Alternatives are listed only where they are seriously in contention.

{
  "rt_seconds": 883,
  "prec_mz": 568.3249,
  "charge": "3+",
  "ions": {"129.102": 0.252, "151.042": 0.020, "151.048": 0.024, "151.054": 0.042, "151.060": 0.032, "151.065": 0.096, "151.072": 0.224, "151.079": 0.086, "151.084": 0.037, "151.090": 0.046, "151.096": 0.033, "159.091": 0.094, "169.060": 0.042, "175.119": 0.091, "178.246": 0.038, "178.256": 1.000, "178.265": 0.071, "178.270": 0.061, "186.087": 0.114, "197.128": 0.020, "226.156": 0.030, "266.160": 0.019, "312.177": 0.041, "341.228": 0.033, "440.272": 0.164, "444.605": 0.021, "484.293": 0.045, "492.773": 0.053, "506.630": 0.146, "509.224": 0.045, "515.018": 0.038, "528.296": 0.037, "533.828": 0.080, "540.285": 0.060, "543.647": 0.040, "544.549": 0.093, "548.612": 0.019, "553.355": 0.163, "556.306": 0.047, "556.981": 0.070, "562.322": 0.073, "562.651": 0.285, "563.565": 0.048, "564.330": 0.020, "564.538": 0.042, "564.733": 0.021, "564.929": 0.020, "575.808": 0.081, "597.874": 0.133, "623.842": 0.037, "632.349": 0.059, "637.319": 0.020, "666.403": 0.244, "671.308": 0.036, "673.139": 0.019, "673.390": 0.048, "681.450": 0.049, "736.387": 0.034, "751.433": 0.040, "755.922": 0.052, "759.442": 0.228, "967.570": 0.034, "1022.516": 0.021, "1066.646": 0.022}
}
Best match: GQWHKVTANKIKHR, probability 99%
Modified residues: none | Formula: C76H123N27O18 | Intensity explained: 46% | Cleavages seen: 10 of 13 | Species: Homo sapiens | Measured neutral mass: 1701.953 Da
What each peak is: 159.091 = imm W, 169.060 = b2-NH3, 175.119 = y1, 186.087 = b2, 266.160 = int HK, 312.177 = y2, 341.228 = y5++, 440.272 = y3, 444.605 = y11+++, 484.293 = y8++, 506.630 = y12+++, 509.224 = b4, 533.828 = y9++, 553.355 = y4, 562.322 = prec-H2O+++, 562.651 = prec-NH3+++, 575.808 = b10++, 597.874 = y10++, 623.842 = b11-NH3++, 632.349 = b11++, 637.319 = b5, 666.403 = y11++, 681.450 = y5, 736.387 = b6, 755.922 = b13-H2O++, 759.442 = y12++, 967.570 = y8, 1022.516 = b9, 1066.646 = y9

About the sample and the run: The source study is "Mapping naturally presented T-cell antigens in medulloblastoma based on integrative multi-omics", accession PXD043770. Species: Homo sapiens. Sample conditions: material: brain tumor tissue; clinical group: medulloblastoma; extract: HLA class II immunoprecipitation (Tü39 and L243). Sample preparation did not include digestion with a protease. MS instrument: Orbitrap Fusion Lumos | fragmentation: HCD.